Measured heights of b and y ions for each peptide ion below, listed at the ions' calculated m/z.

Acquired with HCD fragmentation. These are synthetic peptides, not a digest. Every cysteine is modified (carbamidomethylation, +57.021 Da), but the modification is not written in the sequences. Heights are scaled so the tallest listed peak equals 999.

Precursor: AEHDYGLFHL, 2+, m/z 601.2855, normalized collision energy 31
132.102 -> I=430 = y1
201.087 -> I=80 = b2
269.161 -> I=999 = y2
338.146 -> I=270 = b3
416.229 -> I=220 = y3
453.173 -> I=330 = b4
501.246 -> I=979 = y8++
529.313 -> I=70 = y4
535.738 -> I=160 = b9++
565.767 -> I=100 = y9++
616.236 -> I=100 = b5
673.258 -> I=250 = b6
749.398 -> I=300 = y6
786.342 -> I=509 = b7
864.425 -> I=420 = y7
933.410 -> I=549 = b8
1001.484 -> I=150 = y8

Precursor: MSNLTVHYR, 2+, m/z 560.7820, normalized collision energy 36
175.119 -> I=324 = y1
219.080 -> I=122 = b2
333.123 -> I=175 = b3
338.182 -> I=351 = y2
475.241 -> I=391 = y3
574.310 -> I=459 = y4
675.357 -> I=999 = y5
788.441 -> I=364 = y6
902.484 -> I=324 = y7
989.516 -> I=472 = y8

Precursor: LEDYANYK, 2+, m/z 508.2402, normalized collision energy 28
147.113 -> I=50 = y1
243.134 -> I=320 = b2
310.176 -> I=80 = y2
358.161 -> I=90 = b3
424.219 -> I=100 = y3
495.256 -> I=150 = y4
658.320 -> I=230 = y5
773.346 -> I=999 = y6
902.389 -> I=490 = y7

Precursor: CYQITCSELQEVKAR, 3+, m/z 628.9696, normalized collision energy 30
175.119 -> I=117 = y1
246.156 -> I=106 = y2
324.101 -> I=383 = b2
365.714 -> I=32 = y6++
374.251 -> I=213 = y3
422.256 -> I=128 = y7++
452.160 -> I=553 = b3
473.319 -> I=202 = y4
486.777 -> I=53 = y8++
530.293 -> I=106 = y9++
565.244 -> I=85 = b4
602.362 -> I=276 = y5
610.309 -> I=372 = y10++
660.832 -> I=999 = y11++
666.292 -> I=32 = b5
717.375 -> I=670 = y12++
730.421 -> I=414 = y6
781.404 -> I=500 = y13++
843.505 -> I=244 = y7
862.935 -> I=117 = y14++
972.547 -> I=117 = y8
1059.579 -> I=308 = y9
1219.610 -> I=106 = y10
1320.658 -> I=117 = y11